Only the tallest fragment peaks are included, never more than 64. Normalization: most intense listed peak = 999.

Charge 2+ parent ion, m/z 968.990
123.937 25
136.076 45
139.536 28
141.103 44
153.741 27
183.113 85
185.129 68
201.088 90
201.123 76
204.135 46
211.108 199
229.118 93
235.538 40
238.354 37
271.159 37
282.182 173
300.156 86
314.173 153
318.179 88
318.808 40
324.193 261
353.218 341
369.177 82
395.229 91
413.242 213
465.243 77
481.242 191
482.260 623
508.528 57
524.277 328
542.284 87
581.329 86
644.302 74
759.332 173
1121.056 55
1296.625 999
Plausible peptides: {"(ac)-SVLAEVPNQVVDYYNGK": "very high, 99%"}
Mods: acetylation on the N-terminus
Formula: C87H133N21O29
Calculated mass: 1935.9578 Da
Explained intensity: 64%
Observed mass: 1935.965 Da
Explained peaks:
136.076: Y immonium
185.129: internal-LA
201.088: internal-AE
201.123: a2
204.135: y2
211.108: b2-H2O
229.118: b2
300.156: internal-AEV
314.173: internal-LAE
318.179: y3
324.193: b3-H2O
395.229: b4-H2O
413.242: b4
481.242: y4
524.277: b5-H2O
542.284: b5
644.302: y5
759.332: y6
1296.625: y11

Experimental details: organism=Homo sapiens. Enzyme used for proteolysis: trypsin. The method of fragmentation was HCD.